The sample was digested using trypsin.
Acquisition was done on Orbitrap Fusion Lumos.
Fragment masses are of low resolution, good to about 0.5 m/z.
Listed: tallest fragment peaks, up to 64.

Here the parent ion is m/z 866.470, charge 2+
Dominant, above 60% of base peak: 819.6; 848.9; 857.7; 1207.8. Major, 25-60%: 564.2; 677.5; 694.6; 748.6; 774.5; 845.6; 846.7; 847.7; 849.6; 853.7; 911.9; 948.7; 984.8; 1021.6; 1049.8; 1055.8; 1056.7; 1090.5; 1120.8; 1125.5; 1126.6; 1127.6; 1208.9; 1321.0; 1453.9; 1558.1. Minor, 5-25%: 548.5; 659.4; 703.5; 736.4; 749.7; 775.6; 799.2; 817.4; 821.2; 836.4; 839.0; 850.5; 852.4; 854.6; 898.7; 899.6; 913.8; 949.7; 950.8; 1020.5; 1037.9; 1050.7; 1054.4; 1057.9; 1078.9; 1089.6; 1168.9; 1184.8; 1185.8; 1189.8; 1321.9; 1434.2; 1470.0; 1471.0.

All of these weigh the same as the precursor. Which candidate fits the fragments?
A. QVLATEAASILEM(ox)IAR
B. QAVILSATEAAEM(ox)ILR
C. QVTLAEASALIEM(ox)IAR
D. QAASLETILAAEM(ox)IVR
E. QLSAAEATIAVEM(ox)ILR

B
Matching b and y ions: 6 for A, 15 for B, 4 for C, 1 for D and 6 for E.

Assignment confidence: secure
Peak identities: 548.5 [y_4]; 677.5 [y_5]; 748.6 [y_6]; 819.6 [y_7]; 948.7 [y_8]; 1049.8 [y_9]; 1120.8 [y_10]; 1207.8 [y_11]; 1321.0 [y_12]; 913.8 [b_9]; 984.8 [b_10]; 1055.8 [b_11]; 1184.8 [b_12]; 1558.1 [b_15]; 857.7 [precursor-H2O(2+)]; 749.7 [y_6 M+1]; 949.7 [y_8 M+1]; 1050.7 [y_9 M+1]; 1185.8 [b_12 M+1]; 1208.9 [y_11 M+1]; 1321.9 [y_12 M+1]